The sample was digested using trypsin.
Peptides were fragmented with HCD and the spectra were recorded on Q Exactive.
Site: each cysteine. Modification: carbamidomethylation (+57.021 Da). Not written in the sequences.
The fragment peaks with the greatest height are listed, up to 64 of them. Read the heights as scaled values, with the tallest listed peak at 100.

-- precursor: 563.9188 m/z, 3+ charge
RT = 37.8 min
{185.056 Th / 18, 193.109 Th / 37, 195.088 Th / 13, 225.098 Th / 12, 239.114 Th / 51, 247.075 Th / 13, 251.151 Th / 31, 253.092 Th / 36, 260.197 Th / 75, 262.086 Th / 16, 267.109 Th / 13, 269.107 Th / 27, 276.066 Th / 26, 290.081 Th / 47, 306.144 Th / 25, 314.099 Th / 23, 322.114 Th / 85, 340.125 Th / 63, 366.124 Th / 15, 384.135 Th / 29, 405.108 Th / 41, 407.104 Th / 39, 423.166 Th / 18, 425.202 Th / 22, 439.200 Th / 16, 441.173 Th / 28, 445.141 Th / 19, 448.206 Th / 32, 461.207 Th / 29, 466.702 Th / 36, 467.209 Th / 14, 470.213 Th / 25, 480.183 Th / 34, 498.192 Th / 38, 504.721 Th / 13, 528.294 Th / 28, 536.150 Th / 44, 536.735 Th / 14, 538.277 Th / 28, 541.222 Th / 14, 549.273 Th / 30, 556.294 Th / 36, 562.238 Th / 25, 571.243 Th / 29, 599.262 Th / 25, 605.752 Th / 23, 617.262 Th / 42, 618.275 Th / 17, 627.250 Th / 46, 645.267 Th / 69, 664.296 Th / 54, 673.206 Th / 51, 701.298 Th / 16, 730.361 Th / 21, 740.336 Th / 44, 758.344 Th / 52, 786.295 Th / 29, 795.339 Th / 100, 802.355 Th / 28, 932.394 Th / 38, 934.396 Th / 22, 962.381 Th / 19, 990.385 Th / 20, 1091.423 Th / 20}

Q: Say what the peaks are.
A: 260.197 y2, 549.273 y4, 664.296 y5, 795.339 y6, 932.394 y7, 466.702 y7^2, 340.125 b3, 441.173 b4, 498.192 b5, 645.267 b6, 758.344 b7, 448.206 b8^2, 571.243 b10^2, 185.056 b2-H2O, 322.114 b3-H2O, 423.166 b4-H2O, 480.183 b5-H2O, 627.250 b6-H2O, 740.336 b7-H2O, 439.200 b8-H2O^2, 504.721 b9-H2O^2, 562.238 b10-H2O^2, 225.098 int N[Deamidated]H-CO, 239.114 int HT, 247.075 int MD, 251.151 int LH, 253.092 int N[Deamidated]H, 262.086 int CE-CO, 269.107 int HM, 276.066 int DC, 290.081 int CE, 306.144 int TGF, 384.135 int HMD, 405.108 int DCE, 407.104 int MDC, 536.150 int MDCE

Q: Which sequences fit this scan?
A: SN[Deamidated]HTGFLHMDCEIK
How sure: 0.95
Not ruled out: none

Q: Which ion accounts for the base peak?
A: At m/z 795.339: y6, corresponding to the last 6 residues (MDCEIK), charge 1+.

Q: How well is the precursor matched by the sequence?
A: The calculated value is m/z 563.9168, and the resulting error is +3.5 ppm.